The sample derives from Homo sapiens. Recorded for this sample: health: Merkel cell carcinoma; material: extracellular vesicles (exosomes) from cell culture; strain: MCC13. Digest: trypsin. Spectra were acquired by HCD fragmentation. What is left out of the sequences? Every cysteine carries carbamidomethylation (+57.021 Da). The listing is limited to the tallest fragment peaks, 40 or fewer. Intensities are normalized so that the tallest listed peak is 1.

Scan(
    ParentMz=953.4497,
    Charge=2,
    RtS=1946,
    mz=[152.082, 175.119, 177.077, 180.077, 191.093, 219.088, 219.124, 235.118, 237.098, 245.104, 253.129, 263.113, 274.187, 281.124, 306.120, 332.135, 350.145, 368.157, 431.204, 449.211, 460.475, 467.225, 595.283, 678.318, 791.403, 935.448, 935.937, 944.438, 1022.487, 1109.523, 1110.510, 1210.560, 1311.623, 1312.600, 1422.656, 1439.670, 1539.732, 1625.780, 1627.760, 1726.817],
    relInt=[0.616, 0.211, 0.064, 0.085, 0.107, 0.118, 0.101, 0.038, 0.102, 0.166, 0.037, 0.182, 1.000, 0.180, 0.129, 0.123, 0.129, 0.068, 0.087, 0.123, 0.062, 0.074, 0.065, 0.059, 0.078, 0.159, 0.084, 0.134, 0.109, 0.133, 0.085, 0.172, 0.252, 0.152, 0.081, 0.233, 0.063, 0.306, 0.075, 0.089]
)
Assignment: (ac)-HTSVQTTSSGSGPFTDVR (99%)
Chemical formula: C79H124N24O31
Precursor mass error: -0.8 ppm
Intensity explained: 75%
Bonds covered: 12 of 17
Protein's organism: Homo sapiens
Ion assignments: 152.08 a1; 175.12 y1; 180.08 b1; 253.13 a2; 263.11 b2-H2O; 274.19 y2; 281.12 b2; 350.15 b3-H2O; 368.16 b3; 449.21 b4-H2O; 467.23 b4; 595.28 b5; 678.32 b6-H2O; 791.40 y7; 935.45 y9; 944.44 prec-H2O²⁺; 1022.49 y10; 1109.52 y11; 1210.56 y12; 1311.62 y13; 1422.66 y14-NH3; 1439.67 y14; 1625.78 y16; 1726.82 y17